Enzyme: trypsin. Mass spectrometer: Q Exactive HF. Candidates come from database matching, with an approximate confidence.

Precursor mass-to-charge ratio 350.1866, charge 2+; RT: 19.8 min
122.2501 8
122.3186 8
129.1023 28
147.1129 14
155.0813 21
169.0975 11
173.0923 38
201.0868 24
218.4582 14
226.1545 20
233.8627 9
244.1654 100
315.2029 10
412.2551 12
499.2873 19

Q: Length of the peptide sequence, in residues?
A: The peptide has 7 residues.

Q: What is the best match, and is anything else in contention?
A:
  AESPAPK, probability 0.99

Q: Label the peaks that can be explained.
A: 129.1023 is y1-H2O, 147.1129 is y1, 169.0975 is int(PA), 173.0923 is a2, 201.0868 is b2, 226.1545 is y2-H2O, 244.1654 is y2, 315.2029 is y3, 412.2551 is y4, 499.2873 is y5

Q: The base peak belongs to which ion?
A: It is y2 at m/z 244.1654: the last 2 residues (PK), charge 1+.

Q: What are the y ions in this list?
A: y1, y2, y3, y4 and y5.

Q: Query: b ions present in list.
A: b2.